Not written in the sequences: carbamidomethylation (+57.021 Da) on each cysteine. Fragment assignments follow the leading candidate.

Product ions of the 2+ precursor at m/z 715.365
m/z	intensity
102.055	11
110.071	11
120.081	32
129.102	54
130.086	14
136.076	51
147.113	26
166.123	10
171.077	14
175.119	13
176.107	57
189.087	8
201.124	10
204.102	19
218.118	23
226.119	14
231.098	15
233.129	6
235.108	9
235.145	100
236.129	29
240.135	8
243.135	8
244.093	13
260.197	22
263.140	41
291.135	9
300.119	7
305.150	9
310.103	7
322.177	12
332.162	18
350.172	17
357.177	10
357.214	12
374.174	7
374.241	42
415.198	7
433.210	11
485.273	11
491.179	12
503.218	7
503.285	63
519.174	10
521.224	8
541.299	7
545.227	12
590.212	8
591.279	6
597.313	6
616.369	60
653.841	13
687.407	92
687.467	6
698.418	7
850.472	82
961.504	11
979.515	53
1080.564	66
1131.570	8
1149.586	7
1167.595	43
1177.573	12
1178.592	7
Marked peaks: none
Matches: no confident match
Observed mass: 1428.715 Da

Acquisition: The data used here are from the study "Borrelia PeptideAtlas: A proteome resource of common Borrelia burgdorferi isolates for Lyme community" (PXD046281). The sample was sourced from Borreliella burgdorferi. Conditions of this sample: run type: fraction series; strain: B31-5A4; extract: total proteome, high pH reversed-phase fractionation; fraction: fraction 9.